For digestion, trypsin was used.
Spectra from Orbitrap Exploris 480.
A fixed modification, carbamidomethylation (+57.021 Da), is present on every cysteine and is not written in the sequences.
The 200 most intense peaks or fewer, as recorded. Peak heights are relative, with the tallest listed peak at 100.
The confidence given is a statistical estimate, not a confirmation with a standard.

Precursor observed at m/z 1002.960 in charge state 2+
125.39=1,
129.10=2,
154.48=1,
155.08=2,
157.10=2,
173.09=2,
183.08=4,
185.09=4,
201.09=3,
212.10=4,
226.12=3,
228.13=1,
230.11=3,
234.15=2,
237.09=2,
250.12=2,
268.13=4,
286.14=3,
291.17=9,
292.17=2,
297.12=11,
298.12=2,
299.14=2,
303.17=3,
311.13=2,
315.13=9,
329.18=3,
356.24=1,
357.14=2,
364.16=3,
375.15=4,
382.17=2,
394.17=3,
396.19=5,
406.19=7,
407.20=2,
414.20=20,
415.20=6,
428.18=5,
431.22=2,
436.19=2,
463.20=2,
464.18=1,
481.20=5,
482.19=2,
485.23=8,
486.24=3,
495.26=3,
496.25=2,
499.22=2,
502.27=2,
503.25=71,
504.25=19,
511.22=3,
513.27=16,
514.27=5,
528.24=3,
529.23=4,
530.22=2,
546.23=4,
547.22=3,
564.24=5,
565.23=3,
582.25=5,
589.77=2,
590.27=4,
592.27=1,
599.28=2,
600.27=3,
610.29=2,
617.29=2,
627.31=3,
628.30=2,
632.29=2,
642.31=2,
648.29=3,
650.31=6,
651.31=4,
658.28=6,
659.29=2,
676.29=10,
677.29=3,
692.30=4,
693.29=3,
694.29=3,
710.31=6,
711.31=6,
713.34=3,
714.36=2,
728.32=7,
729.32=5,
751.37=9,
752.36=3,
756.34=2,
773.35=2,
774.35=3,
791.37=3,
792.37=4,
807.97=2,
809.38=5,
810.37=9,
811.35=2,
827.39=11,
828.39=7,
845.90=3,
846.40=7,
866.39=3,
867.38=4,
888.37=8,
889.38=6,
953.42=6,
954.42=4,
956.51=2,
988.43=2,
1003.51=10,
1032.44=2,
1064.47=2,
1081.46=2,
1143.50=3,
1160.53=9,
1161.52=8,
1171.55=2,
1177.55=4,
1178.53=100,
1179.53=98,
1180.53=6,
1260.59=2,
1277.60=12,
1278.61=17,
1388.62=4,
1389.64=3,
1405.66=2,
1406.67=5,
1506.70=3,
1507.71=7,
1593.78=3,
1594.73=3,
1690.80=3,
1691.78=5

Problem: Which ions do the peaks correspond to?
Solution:
234.15,y2 +SK
291.17,y3 +G
406.19,y4 +N[+0.9840]
503.25,y5 +P
650.31,y6 +F
751.37,y7 +T
866.39,y8 +D
953.42,y9 +S
1178.53,y11 +PQ
589.77,y11^2+
1277.60,y12 +V
1405.66,y13 +Q
1506.70,y14 +T
1690.80,y16 +PS
845.90,y16^2+
201.09,b2 +EA
315.13,b3 +N
499.22,b5 +PS
600.27,b6 +T
728.32,b7 +Q
827.39,b8 +V
129.10,y1-H2O
485.23,y5-H2O
1064.47,y10-NH3
1160.53,y11-H2O
1388.62,y13-NH3
183.08,b2-H2O
297.12,b3-H2O
394.17,b4-H2O
481.20,b5-H2O
482.19,b5-NH3
582.25,b6-H2O
710.31,b7-H2O
809.38,b8-H2O
810.37,b8-NH3
173.09,a2
157.10,PS-CO internal
185.09,PS internal
212.10,NP internal
226.12,PQ internal
228.13,QV internal
230.11,TQ internal
268.13,PST-H2O internal
286.14,PST internal
329.18,TQV internal
357.14,PN[+0.9840]GS internal
414.20,PSTQ internal
428.18,PQSD internal
513.27,PSTQV internal
676.29,PQSDTF internal
292.17,y3 isotope
298.12,b3-H2O isotope
407.20,y4 isotope
415.20,PSTQ internal isotope
486.24,y5-H2O isotope
504.25,y5 isotope
514.27,PSTQV internal isotope
651.31,y6 isotope
677.29,PQSDTF internal isotope
729.32,b7 isotope
828.39,b8 isotope
954.42,y9 isotope
1161.52,y11-H2O isotope
1179.53,y11 isotope
1180.53,y11 2nd isotope
1278.61,y12 isotope

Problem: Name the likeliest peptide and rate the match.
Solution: EANPSTQVPQSDTFPN[+0.9840]GSK
Est. probability: 99%
Also possible: none

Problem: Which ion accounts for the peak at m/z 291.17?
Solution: m/z 291.17: y3, the last 3 residues (GSK), charge 1+.

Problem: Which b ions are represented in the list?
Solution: b2, b3, b5, b6, b7 and b8.

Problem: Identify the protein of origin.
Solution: External NADH-ubiquinone oxidoreductase 1, mitochondrial (NDE1, P40215), residues 93 to 111.